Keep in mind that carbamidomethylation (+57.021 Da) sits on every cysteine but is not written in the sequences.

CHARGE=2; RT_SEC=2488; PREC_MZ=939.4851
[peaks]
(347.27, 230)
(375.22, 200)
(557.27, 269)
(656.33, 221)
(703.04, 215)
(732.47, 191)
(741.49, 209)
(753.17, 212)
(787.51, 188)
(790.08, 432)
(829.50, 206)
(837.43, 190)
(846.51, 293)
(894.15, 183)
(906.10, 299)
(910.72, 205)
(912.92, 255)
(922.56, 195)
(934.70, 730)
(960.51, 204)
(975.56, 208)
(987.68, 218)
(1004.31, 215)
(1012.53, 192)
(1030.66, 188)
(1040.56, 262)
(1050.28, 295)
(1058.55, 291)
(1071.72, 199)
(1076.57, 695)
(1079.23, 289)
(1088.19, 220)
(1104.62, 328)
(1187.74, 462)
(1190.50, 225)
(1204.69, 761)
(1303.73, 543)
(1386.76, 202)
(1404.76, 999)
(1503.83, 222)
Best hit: EGGMVTVQTENGKTVTVK [0.99]
Modified residues: none | Chemical formula: C78H136N22O29S | Calculated mass: 1876.9564 Da | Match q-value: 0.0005 | From protein: Myosin-6 (LOC110087834, A0ABM5EJ37) | Order not fixed by the main ion series: E1-M4, G12-V15, T16-K18
Ions assigned:
y3 347.27
b4 375.22
b6-H2O 557.27
b7-H2O 656.33
y13²⁺ 703.04
y7 732.47
y8-NH3 829.50
y16-H2O²⁺ 837.43
y8 846.51
y9 975.56
y10-H2O 1058.55
y10 1076.57
y11 1204.69
y12 1303.73
y13-H2O 1386.76
y13 1404.76
y14 1503.83

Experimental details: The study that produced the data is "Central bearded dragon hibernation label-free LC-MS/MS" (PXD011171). Organism: Pogona vitticeps. The study profiles transcriptome and proteome changes across the hibernation season in a reptile, the central bearded dragon. Brain, heart and skeletal muscle were taken from three male animals per time point; proteomics compared late hibernation with 2 months post-arousal using label-free quantification. Proteins were proteolysed with trypsin. Source instrument: Orbitrap Fusion Lumos. The fragment scans are low resolution (about ±0.5 m/z).